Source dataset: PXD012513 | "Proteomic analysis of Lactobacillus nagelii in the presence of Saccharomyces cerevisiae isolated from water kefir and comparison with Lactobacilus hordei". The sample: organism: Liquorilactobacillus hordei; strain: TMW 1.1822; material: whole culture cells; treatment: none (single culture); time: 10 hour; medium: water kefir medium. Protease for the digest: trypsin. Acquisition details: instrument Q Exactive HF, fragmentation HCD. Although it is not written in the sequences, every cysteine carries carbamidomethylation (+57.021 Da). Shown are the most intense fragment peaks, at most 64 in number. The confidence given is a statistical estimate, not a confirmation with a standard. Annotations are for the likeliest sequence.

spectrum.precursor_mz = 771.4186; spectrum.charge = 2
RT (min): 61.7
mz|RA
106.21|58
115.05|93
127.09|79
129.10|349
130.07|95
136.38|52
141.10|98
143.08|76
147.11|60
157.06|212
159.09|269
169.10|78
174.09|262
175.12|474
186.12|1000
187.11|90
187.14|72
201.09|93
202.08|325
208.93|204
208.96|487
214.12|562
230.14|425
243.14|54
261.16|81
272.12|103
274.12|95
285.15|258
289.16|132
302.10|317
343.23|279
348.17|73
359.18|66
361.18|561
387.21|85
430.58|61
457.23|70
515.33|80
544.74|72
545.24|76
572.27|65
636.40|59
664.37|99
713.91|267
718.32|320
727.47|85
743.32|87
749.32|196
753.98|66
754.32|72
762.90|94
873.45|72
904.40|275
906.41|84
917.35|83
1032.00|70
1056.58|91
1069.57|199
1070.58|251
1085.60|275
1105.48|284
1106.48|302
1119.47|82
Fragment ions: y(1) = 175.12, a(2) = 187.11, b(3) = 272.12, y(2) = 289.16, y(4) = 515.33, b(6) = 572.27, y(12) 2+ = 664.37, y(13) 2+ = 713.91, y(6) = 727.47, prec-NH3 2+ = 762.90, y(9) = 1085.60
First choice: DVGGKDQDIVLINR, 0.99
Modifications: none
Chemical formula: C65H112N20O23
Cleavages seen: 9 of 13
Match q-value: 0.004
Protein match: Phosphate-binding protein (BSQ49_08580, A0A3Q8CYY4)
Protein positions: 150-163
Observed mass: 1540.823 Da